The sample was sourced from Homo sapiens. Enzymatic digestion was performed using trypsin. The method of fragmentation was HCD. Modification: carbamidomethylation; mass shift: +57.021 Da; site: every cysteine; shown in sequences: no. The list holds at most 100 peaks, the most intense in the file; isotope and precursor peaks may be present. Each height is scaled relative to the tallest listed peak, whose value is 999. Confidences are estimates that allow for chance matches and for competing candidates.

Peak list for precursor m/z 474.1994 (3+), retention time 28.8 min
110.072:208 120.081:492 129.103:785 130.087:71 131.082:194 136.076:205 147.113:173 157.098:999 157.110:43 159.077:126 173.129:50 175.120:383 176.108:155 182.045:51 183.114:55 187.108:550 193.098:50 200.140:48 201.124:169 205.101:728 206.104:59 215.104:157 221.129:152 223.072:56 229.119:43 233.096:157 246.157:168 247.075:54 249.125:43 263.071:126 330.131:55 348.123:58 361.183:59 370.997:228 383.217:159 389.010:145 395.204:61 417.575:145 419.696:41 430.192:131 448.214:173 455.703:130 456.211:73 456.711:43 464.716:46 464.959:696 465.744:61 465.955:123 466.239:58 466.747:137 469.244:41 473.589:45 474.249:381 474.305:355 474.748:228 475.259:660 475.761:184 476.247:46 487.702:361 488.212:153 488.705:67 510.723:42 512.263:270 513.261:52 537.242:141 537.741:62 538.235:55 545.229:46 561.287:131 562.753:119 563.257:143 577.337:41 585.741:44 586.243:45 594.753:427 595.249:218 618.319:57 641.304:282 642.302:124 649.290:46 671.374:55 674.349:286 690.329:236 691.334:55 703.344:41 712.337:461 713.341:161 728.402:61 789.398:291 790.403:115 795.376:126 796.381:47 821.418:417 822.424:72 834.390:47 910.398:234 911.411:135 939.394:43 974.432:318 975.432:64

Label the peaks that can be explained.
175.12 y1+ | 246.16 y2+ | 383.22 y3+ | 512.26 y4+ | 641.30 y5+ | 712.34 y6+ | 430.19 y7++ | 487.70 y8++ | 537.24 y9++ | 594.75 y10++ | 233.10 b2+ | 348.12 b3+ | 157.11 y1-H2O+ | 795.38 y7-CH4SO+ | 910.40 y8-CH4SO+ | 455.70 y8-CH4SO++ | 562.75 y10-CH4SO++ | 585.74 y10-H2O++ | 586.24 y10-NH3++ | 205.10 a2+ | 330.13 int DVD | 110.07 imm(H) | 206.10 a2+ isotope | 513.26 y4+ isotope | 537.74 y9++ isotope | 563.26 y10-CH4SO++ isotope | 595.25 y10++ isotope | 642.30 y5+ isotope | 713.34 y6+ isotope | 796.38 y7-CH4SO+ isotope

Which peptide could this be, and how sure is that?
1) TMDVDM[Oxidation]AEEHAR - high, 99%